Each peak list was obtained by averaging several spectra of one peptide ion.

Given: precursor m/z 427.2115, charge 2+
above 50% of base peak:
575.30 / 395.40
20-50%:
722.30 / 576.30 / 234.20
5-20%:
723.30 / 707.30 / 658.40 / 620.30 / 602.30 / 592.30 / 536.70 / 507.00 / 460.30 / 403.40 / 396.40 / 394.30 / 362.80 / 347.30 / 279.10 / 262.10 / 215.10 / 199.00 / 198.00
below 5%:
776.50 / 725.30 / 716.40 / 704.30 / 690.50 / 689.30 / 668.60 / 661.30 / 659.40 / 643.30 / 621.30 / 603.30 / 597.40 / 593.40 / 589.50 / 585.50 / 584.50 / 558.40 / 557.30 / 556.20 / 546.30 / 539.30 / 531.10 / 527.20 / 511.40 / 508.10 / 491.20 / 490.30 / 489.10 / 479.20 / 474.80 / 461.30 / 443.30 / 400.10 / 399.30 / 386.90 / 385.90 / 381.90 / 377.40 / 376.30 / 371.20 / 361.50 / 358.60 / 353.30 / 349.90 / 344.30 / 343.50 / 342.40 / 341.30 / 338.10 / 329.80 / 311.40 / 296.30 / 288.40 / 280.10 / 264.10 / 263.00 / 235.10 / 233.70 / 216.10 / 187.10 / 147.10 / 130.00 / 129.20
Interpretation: MM[+15.9949]DLISK
ID confidence: confident, 98%
Molecular formula: C35H64N8O12S2
Intensity explained: 52%
Residues whose order the peaks leave open: none
Assignments:
* 575.30 = y5
* 722.30 = y6
* 576.30 = y5+i
* 234.20 = y2
* 460.30 = y4
* 723.30 = y6+i
* 347.30 = y3
* 394.30 = b3
* 620.30 = b5
* 279.10 = b2
* 602.30 = b5-H2O
* 592.30 = a5
* 707.30 = b6
* 461.30 = y4+i
* 479.20 = a4
* 489.10 = b4-H2O
* 147.10 = y1
* 621.30 = b5+i
* 129.20 = y1-H2O
* 443.30 = y4-NH3
* 704.30 = y6-H2O
* 603.30 = b5-H2O+i
* 490.30 = b4-H2O+i

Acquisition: The sample was prepared from Escherichia coli. Tandem mass spectra were obtained by CID. The fragment scans are low resolution (about ±0.5 m/z).